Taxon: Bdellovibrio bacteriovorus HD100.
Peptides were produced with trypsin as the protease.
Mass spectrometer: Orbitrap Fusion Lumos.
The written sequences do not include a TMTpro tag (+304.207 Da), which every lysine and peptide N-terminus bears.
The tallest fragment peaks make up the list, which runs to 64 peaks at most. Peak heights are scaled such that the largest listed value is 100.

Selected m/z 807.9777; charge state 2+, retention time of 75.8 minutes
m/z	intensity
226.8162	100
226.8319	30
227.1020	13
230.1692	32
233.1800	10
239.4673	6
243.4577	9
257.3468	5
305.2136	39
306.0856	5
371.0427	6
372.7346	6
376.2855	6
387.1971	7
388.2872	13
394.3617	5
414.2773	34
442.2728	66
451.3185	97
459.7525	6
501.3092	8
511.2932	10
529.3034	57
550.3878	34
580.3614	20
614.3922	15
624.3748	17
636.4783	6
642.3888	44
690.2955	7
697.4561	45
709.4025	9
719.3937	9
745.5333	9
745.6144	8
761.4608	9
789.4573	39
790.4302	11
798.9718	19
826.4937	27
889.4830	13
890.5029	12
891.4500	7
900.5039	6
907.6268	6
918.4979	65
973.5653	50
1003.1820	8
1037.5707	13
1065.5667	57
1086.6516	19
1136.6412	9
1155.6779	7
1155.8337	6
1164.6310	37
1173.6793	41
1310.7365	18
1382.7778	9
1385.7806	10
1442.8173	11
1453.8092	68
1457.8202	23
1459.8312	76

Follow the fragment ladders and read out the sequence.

The neutral mass of the precursor (m/z 807.9777, 2+) is 1613.941 Da.

y series, reading in from the C-terminus, initial value water plus a proton (19.018):
y1 451.3185: +432.3007 = K(+304.21)
y2 550.3878: +99.0693 = V
y3 697.4561: +147.0683 = F
y4 826.4937: +129.0376 = E
y5 973.5653: +147.0716 = F
y6 1086.6516: +113.0863 = L/I
y7 1173.6793: +87.0277 = S
From the last y ion to the whole peptide (MH+): 441.27 = H with the terminal +304.21

b series, N-terminal residue first, counted from a proton (1.007):
b1 442.2728: +441.2655 = H with the terminal +304.21
b2 529.3034: +87.0306 = S
b3 642.3888: +113.0854 = L/I
b4 789.4573: +147.0685 = F
b5 918.4979: +129.0406 = E
b6 1065.5667: +147.0688 = F
b7 1164.6310: +99.0643 = V
Delta (MH+ - H2O - last b): 432.31 = K(+304.21)

The matched sequence, HSIFEFVK, has a theoretical mass of 1613.943 Da. Caveat: nothing in these steps tells L from I.

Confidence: 99%
Explained peaks:
tag ion	305.2136
a1	414.2773
b1	442.2728
y1	451.3185
b5(2+)	459.7525
a2	501.3092
b2-H2O	511.2932
b2	529.3034
y2	550.3878
a3	614.3922
b3-H2O	624.3748
b3	642.3888
y3	697.4561
a4	761.4608
b4	789.4573
precursor-H2O(2+)	798.9718
y4	826.4937
a5	890.5029
b5	918.4979
y5	973.5653
a6	1037.5707
b6	1065.5667
y6	1086.6516
a7	1136.6412
y7-H2O	1155.6779
b7	1164.6310
y7	1173.6793